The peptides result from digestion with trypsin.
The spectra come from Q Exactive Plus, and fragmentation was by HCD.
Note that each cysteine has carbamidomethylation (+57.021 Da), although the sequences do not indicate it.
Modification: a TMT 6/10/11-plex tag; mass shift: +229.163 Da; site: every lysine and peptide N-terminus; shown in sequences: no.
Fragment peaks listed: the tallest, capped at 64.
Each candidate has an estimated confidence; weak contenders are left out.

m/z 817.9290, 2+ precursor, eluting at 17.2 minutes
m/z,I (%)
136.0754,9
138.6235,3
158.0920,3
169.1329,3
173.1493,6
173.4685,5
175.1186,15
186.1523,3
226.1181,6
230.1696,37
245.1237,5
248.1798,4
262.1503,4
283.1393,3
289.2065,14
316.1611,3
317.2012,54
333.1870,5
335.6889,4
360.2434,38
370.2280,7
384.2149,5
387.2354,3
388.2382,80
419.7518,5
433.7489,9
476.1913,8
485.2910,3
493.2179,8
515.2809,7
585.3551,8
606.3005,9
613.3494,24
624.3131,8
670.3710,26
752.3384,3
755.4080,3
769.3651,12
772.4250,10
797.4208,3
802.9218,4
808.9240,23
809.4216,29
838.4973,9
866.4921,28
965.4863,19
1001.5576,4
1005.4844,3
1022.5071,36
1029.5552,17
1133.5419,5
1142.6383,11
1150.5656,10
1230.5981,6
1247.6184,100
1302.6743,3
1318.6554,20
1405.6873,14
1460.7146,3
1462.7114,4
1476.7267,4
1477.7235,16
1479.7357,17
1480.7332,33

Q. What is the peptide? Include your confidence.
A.
* SAPQGPVYLCASR 99%

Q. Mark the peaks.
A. 136.0754 is immonium Y; 158.0920 is y1-NH3; 175.1186 is y1; 226.1181 is int. PQ; 230.1696 is cleaved tag; 245.1237 is y2-NH3; 262.1503 is y2; 283.1393 is int. PQG; 289.2065 is a1; 316.1611 is y3-NH3; 317.2012 is b1; 333.1870 is y3; 360.2434 is a2; 370.2280 is b2-H2O; 388.2382 is b2; 476.1913 is y4-NH3; 485.2910 is b3; 493.2179 is y4; 585.3551 is a4; 606.3005 is y5; 613.3494 is b4; 624.3131 is y11++; 670.3710 is b5; 752.3384 is y6-NH3; 769.3651 is y6; 808.9240 is precursor-H2O++; 809.4216 is precursor-NH3++; 838.4973 is a7; 866.4921 is b7; 965.4863 is y8; 1001.5576 is a8; 1005.4844 is y9-NH3; 1022.5071 is y9; 1029.5552 is b8; 1133.5419 is y10-NH3; 1142.6383 is b9; 1150.5656 is y10; 1230.5981 is y11-NH3; 1247.6184 is y11; 1302.6743 is b10; 1318.6554 is y12

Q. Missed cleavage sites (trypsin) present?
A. None.